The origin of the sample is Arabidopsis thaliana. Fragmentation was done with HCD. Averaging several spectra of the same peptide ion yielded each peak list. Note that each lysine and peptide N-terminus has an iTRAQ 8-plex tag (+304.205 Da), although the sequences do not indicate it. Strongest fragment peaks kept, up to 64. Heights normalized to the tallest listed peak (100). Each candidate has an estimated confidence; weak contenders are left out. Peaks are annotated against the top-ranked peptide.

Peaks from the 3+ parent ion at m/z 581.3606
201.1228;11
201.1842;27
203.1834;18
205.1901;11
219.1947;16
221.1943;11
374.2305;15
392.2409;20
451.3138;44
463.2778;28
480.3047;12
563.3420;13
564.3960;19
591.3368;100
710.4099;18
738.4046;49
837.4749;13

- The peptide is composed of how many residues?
  Length: 10 residues.

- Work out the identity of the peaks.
  y1 = 451.3138; y2 = 564.3960; b1 = 392.2409; b2 = 463.2778; b3 = 591.3368; b4 = 738.4046; b5 = 837.4749; a3 = 563.3420; a4 = 710.4099

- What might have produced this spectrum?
  SAQFVLDLLK
Match confidence: almost certain, 99%
Not ruled out: none close

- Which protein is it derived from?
  Large ribosomal subunit protein uL22z (RPL17A, Q93VI3), residues 88 to 97 (shared; other genes: 1).

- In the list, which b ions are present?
  b1, b2, b3, b4 and b5.

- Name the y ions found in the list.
  y1 and y2.

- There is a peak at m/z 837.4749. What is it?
  m/z 837.4749 is assigned as b5, that is, the first 5 residues (SAQFV), charge 1+.